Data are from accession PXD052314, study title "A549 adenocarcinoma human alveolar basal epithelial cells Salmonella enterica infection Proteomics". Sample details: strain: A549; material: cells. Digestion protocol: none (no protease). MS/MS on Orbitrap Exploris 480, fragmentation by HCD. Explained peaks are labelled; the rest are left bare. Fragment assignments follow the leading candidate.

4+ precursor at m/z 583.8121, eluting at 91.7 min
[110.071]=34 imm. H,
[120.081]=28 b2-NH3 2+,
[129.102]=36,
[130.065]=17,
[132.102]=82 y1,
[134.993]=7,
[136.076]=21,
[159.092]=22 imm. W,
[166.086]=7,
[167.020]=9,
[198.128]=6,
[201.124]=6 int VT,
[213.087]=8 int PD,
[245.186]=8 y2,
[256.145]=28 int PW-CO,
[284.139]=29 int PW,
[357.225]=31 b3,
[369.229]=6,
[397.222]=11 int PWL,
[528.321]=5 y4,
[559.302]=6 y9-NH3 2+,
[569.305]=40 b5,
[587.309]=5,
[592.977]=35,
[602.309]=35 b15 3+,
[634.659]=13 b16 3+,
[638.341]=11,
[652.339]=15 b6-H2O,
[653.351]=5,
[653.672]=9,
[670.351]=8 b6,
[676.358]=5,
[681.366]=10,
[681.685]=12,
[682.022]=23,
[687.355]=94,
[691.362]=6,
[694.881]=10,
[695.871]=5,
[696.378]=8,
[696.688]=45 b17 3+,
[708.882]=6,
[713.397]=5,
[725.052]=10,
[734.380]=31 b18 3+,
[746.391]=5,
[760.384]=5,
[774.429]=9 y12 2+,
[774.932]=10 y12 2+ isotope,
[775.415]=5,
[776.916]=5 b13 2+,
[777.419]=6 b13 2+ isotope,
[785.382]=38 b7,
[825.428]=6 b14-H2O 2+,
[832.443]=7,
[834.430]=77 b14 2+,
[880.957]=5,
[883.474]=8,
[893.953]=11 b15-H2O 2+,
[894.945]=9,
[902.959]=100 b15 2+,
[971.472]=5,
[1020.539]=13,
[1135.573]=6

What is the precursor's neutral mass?
Using (m/z − 1.00728) × 4, the mass is 2331.219 Da.

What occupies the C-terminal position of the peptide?
L/I = leucine or isoleucine.

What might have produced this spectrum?
RVTPDTDWARLLQDHPWLL
Probability: 99%

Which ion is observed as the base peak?
The ion at m/z 902.959 is b15 2+, corresponding to the first 15 residues (RVTPDTDWARLLQDH), charge 2+.